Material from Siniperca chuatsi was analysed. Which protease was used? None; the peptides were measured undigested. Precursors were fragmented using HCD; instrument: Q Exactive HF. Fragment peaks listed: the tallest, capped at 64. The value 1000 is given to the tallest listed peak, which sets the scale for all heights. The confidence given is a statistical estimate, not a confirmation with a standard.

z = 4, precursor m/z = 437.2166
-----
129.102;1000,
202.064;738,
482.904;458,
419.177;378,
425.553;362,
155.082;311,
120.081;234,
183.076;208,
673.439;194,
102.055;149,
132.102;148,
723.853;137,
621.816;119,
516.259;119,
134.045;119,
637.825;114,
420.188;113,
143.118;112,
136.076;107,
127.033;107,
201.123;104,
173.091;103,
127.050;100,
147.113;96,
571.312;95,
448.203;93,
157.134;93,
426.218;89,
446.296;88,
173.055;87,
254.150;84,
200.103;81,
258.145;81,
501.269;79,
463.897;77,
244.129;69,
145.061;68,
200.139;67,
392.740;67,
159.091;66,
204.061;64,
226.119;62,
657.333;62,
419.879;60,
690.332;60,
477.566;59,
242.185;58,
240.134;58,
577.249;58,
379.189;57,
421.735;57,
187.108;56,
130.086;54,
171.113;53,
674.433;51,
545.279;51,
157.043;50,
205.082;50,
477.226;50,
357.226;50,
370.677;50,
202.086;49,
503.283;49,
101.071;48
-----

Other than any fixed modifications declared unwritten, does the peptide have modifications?
Nope.

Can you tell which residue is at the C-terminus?
D, aspartate.

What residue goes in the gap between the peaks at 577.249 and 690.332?
They sit 113.083 apart, and that matches leucine or isoleucine (L/I) (residue mass 113.084).

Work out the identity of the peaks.
ion	m/z
a1	102.055
y1	134.045
imm W	159.091
a2	173.091
b2-18	183.076
y2	205.082
y10^3+	425.553
y4	448.203
y11^3+	463.897
y12^3+	482.904
y5	577.249
y10^2+	637.825
y6	690.332
y12^2+	723.853

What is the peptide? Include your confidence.
EAVGDWRKNIEDKAD
Chance of being right: 99%